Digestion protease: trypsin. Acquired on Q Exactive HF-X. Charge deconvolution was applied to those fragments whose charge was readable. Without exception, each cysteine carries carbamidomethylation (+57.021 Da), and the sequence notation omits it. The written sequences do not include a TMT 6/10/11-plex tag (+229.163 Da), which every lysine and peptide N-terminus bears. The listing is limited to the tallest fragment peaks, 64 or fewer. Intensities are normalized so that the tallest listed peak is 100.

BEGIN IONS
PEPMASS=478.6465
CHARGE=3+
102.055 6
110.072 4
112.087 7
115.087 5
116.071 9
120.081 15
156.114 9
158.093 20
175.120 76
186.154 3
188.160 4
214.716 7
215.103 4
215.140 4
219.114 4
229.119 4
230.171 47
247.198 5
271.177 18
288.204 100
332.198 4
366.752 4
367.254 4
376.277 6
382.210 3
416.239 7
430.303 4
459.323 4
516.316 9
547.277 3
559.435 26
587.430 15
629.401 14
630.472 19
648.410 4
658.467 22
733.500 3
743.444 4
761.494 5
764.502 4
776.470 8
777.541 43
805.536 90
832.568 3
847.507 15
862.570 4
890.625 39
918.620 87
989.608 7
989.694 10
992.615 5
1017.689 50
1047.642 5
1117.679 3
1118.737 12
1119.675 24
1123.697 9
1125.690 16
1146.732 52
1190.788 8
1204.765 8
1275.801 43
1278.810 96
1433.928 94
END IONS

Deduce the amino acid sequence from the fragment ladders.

Neutral precursor mass: 1432.918 Da, from m/z 478.6465 at charge 3+.

In the y series, reading runs from the C-terminus and begins at water plus a proton (19.018):
y1 175.120: +156.102 = R
y2 288.204: +113.084 = L/I
y4 516.316: +228.112 = possibly D + L/I, or E + V, or M + P
y5 629.401: +113.085 = L/I
y6 776.470: +147.069 = F
y7 847.507: +71.037 = A
From the last y ion to the intact peptide (MH+): 586.42 = K(+229.16) with the terminal +229.16

Series: b; read from: N-terminus; start: a proton (1.007):
b1 587.430: +586.423 = K(+229.16) with the terminal +229.16
b2 658.467: +71.037 = A
b3 805.536: +147.069 = F
b4 918.620: +113.084 = L/I
b5 1017.689: +99.069 = V
b6 1146.732: +129.043 = E
Final b -> MH+ less water: 269.18 = possibly L/I + R

Calculated mass 1432.917 Da; matched peptide KAFIVELR. Telling L from I takes more than these masses.

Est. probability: 0.99
Annotated peaks:
  175.12 y1
  288.20 y2
  516.32 y4
  629.40 y5
  776.47 y6
  847.51 y7
  587.43 b1
  658.47 b2
  805.54 b3
  918.62 b4
  1017.69 b5
  1146.73 b6
  158.09 y1-NH3
  271.18 y2-NH3
  559.44 a1
  630.47 a2
  777.54 a3
  890.63 a4
  989.69 a5
  1118.74 a6
  1433.93 parent
  219.11 internal-AF
  229.12 internal-VE
  332.20 internal-AFI
  102.06 imm E
  112.09 imm R-NH3
  120.08 imm F
  230.17 whole tag